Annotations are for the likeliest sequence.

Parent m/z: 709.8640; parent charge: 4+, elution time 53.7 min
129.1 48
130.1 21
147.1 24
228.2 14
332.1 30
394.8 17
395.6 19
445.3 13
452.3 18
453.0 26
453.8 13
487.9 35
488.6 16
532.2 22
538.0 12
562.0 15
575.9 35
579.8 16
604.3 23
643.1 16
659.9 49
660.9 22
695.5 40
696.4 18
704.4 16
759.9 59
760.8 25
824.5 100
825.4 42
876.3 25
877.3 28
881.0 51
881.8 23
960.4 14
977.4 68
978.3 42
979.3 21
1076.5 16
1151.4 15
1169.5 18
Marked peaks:
  147.1 y_1 +K
  332.1 y_3 +GQ
  532.2 y_5 +SL
  395.6 y_7(2+) +EQ
  876.3 y_8 +S
  977.4 y_9 +T
  1076.5 y_10 +V
  575.9 b_10(2+)
  695.5 b_13(2+) +PAA
  824.5 b_15(2+) +EE
  881.0 b_16(2+) +L
  129.1 y_1-H2O
  960.4 y_9-NH3
  228.2 b_4(2+) or b_2
  445.3 y_4 or b_8-H2O(2+)
  659.9 b_12(2+) or y_12(2+)
  759.9 y_14(2+) or b_14(2+)
  978.3 y_9 13C
Leading candidate: VKQVDLHSDQPAAEELVTSEQSLGQK
Assignment confidence: near certain
Modifications: none; Mass error: +0.7 ppm; Bond coverage: 10 of 25; Stretches of unproven order: V1-Q10, P11-A13, E20-Q21, S22-L23, G24-Q25

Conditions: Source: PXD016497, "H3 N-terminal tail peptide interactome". Biological source: Xenopus laevis. Sample details: material: egg extract; extract: biotinylated H3.3 N-terminal tail peptide pull-down, streptavidin beads. Proteins were subjected to digestion with trypsin. The peptide ions were fragmented by HCD; the mass spectrometer was Orbitrap Fusion. The fragment scans are low resolution (about ±0.5 m/z).